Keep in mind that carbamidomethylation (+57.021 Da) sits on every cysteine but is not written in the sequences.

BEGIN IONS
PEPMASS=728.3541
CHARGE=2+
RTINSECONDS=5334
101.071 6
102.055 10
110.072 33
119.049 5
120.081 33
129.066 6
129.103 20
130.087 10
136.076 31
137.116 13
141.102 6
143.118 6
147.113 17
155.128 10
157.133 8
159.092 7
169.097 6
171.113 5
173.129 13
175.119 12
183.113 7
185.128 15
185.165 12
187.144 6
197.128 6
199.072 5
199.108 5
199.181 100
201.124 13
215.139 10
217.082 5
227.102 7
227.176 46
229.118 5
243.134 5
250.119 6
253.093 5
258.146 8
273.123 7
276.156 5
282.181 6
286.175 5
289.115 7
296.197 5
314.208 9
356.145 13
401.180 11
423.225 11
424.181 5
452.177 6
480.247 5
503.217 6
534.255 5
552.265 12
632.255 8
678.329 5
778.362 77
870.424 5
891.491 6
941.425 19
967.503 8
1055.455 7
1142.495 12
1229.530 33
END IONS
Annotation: y1+ at 147.11, y2+ at 276.16, y3+ at 423.23, y4+ at 552.27, y6+ at 778.36, y7+ at 941.43, y9+ at 1142.50, y10+ at 1229.53, b2+ at 227.18, b3+ at 314.21, y1-H2O+ at 129.10, y1-NH3+ at 130.09, y2-H2O+ at 258.15, y4-H2O+ at 534.26, b3-H2O+ at 296.20, a2+ at 199.18, int LS-CO at 173.13, int LS-H2O at 183.11, int PE-CO at 199.11, int LS at 201.12, int PE at 227.10, int SSN at 289.12, int PEE at 356.15, int SSNY at 452.18, int PEEF at 503.22, int PEEFE at 632.26, Imm-E at 102.06, Imm-F at 120.08, Imm-Y at 136.08
Proposed peptide: LLSSNYPEEFEK (0.99)
Mods: none
Monoisotopic mass: 1454.6929 Da
Precursor error: +0.5 ppm
Backbone bonds with an ion: 8 of 11
From protein: TPR and ankyrin repeat-containing protein 1 (TRANK1, O15050)
Protein positions: 2294-2305
Protein's organism: Homo sapiens
Precursor neutral mass: 1454.694 Da

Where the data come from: Source organism: Homo sapiens. Sample details: material: formalin-fixed paraffin-embedded tumor tissue; clinical group: diffuse large B-cell lymphoma; mixed: patient tumor and super-SILAC cell line standard; extract: tryptic peptides, strong anion exchange fractionation. Peptide fragmentation: HCD.